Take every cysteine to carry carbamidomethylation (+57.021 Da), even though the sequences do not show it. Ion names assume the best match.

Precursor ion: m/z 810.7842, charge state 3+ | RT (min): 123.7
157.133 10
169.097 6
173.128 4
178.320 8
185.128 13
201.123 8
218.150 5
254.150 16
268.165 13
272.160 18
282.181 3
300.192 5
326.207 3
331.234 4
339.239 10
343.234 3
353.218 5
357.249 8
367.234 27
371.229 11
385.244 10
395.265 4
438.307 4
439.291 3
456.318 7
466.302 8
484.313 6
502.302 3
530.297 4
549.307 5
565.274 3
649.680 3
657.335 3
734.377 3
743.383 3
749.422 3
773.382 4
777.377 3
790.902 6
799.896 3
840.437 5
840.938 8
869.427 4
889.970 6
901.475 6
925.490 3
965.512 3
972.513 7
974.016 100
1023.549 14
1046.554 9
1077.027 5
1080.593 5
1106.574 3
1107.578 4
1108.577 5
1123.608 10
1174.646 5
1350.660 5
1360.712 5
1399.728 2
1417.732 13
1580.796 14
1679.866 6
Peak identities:
- 218.150: y2+ +AK
- 331.234: y3+ +L
- 549.307: y5+ +SM
- 749.422: y7+ +SI
- 1046.554: y10+ +APE
- 1174.646: y11+ +K
- 1360.712: y13+ +GE
- 1417.732: y14+ +G
- 1580.796: y15+ +Y
- 790.902: y15++
- 1679.866: y16+ +V
- 840.437: y16++
- 889.970: y17++ +V
- 925.490: y18++ +A
- 974.016: y19++ +P
- 1023.549: y20++ +V
- 1123.608: y22++ +SL
- 185.128: b2+ +LA
- 272.160: b3+ +S
- 385.244: b4+ +L
- 484.313: b5+ +V
- 201.123: y2-NH3+
- 1399.728: y14-H2O+
- 254.150: b3-H2O+
- 367.234: b4-H2O+
- 466.302: b5-H2O+
- 157.133: a2+
- 357.249: a4+
- 456.318: a5+
- 169.097: int(PA)
- 268.165: int(VPA)
- 282.181: int(SLV-H2O)
- 300.192: int(SLV)
- 371.229: int(ASLV)
- 530.297: int(PAVVY)
- 840.938: y16++ 13C
Proposed peptide: LASLVPAVVYGGEKAPESISMLAK
Conf.: 0.75
Alternatives: IASLVPAVVYGGEKAPESISMLAK, probability 0.25
Mass alone cannot separate the I and L versions.
Precursor neutral mass: 2429.331 Da

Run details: Proteins were cut into peptides with trypsin. Fragmentation was done with HCD.